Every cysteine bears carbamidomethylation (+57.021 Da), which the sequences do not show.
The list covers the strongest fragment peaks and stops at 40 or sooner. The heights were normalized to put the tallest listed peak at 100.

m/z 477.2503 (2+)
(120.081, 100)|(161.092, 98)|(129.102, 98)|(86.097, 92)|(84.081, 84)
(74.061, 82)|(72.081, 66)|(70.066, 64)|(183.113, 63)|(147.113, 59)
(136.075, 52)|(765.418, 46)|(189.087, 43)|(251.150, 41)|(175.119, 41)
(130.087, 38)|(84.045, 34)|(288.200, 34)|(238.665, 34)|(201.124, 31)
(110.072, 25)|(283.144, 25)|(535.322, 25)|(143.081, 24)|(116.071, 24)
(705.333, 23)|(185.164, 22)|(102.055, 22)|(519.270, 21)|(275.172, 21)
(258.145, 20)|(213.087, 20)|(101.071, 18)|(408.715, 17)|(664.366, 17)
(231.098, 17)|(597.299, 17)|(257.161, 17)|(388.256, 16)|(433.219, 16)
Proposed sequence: TSTEFLQK (prob. 0.99)
Monoisotopic mass: 952.4866 Da
Precursor error: -0.5 ppm
Explained intensity: 60%
Neutral mass: 952.486 Da
Stretches of unproven order: T1-S2
Labelled peaks: {"y1": 147.113, "y2": 275.172, "y3": 388.256, "y4": 535.322, "y5": 664.366, "y6": 765.418, "b2": 189.087, "y1-H2O": 129.102, "y1-NH3": 130.087, "y2-H2O": 257.161, "y2-NH3": 258.145, "a1": 74.061, "a2": 161.092, "TE-H2O internal": 213.087, "TE internal": 231.098, "Imm-E-H2O": 84.045, "Imm-K-NH3": 84.081, "Imm-L/I": 86.097, "Imm-Q": 101.071, "Imm-E": 102.055, "Imm-F": 120.081}

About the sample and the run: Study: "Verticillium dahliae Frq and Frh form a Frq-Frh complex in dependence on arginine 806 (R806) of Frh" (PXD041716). Source species: Verticillium dahliae JR2. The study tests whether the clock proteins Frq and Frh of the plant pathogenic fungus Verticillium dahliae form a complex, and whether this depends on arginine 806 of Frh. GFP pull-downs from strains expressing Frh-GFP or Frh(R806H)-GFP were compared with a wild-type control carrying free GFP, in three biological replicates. Experimental condition: strain: JR2; material: mycelium; medium: simulated xylem medium; time: 2 days; extract: GFP pull-down eluate. The digest was prepared with trypsin. Acquisition was done on Q Exactive HF. Where isotope peaks gave a fragment's charge, it was converted to its singly charged m/z.